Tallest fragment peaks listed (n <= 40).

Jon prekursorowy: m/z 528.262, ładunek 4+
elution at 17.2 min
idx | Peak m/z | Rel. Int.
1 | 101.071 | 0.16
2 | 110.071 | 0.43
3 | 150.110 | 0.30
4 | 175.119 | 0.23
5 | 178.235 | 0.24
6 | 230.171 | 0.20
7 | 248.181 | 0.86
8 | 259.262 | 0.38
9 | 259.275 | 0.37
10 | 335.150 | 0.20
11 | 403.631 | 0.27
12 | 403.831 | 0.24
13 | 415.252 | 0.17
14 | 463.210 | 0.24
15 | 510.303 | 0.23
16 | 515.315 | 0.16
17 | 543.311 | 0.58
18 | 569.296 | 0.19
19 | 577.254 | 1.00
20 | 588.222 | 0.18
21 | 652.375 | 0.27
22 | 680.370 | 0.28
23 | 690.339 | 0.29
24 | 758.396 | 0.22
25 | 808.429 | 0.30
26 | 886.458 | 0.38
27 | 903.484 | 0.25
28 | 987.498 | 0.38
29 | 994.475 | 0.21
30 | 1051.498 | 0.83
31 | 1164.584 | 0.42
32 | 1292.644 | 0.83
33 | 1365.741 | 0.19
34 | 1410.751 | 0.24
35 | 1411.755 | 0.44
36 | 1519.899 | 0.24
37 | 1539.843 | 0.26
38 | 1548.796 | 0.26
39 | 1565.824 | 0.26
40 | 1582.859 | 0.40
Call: [+229.1629]-M[+15.9949]HNTQHGLQQLNQC[+57.0215]R
Probability correct: 99%
PTMs: a TMT 6/10/11-plex tag on the N-terminus, oxidation on M1 and carbamidomethylation on C14; Chemical formula: C82[13C]4H141N30[15N]O27S2; Calculated monoisotopic mass: 2109.0159 Da; Explained intensity: 41%; Bonds covered: 9 of 14; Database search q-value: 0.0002; Species: Bacillus subtilis; Neutral mass: 2109.019 Da; Stretches of unproven order: M1-H6
Fragment annotation:
ion	m/z
Q immonium	101.071
H immonium	110.071
y1	175.119
cleaved tag	230.171
y2	335.150
y3	463.210
y4	577.254
y5	690.339
b11-H2O²⁺	758.396
b7-CH4SO	987.498
b6	994.475
b7	1051.498
b8	1164.584
b9	1292.644

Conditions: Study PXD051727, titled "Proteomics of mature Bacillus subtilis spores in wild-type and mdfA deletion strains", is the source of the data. The sample was obtained from Bacillus subtilis PY79. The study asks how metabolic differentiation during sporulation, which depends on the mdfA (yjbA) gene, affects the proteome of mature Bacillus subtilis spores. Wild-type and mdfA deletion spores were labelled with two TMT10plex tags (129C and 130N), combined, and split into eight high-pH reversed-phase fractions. Sample conditions: strain: PY79; material: mature spores; extract: high pH reversed-phase peptide fraction; fraction: 8. The peptides come from proteins digested with trypsin. Analysis was carried out on Orbitrap Fusion.